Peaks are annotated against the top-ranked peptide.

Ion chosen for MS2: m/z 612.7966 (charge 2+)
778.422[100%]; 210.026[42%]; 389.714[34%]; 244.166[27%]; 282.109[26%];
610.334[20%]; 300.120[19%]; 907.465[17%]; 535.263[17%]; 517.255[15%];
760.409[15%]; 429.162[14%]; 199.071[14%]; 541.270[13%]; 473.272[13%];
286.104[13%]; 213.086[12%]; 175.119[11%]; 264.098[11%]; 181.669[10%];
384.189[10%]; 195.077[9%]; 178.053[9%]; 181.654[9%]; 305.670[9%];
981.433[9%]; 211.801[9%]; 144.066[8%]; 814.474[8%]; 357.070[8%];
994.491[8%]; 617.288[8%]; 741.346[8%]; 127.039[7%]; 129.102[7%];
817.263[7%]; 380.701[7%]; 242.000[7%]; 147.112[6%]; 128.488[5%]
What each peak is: y1 (147.112) | y2 (244.166) | y5 (473.272) | y6 (610.334) | y6++ (305.670) | y8 (778.422) | y8++ (389.714) | y9 (907.465) | y10 (994.491) | y11++ (541.270) | b1 (144.066) | b10 (981.433) | y1-H2O (129.102) | y8-H2O (760.409) | b2-H2O (213.086) | b3-H2O (300.120) | b4-H2O (429.162) | int PAHGAT (535.263)
Peptide: (ac)-TSSEPAHGATPK
Estimated confidence: 0.99
Competing matches: nothing close
Monoisotopic mass: 1223.5782 Da | Explained intensity: 58% | Backbone bonds with an ion: 8 of 11 | Organism: Mycobacterium tuberculosis | Neutral mass: 1223.579 Da | Stretches of unproven order: P5-A6, G8-T10

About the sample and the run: The material is from Mycobacterium tuberculosis H37Rv. Proteins were cut into peptides with trypsin. Spectra were acquired on Orbitrap Eclipse.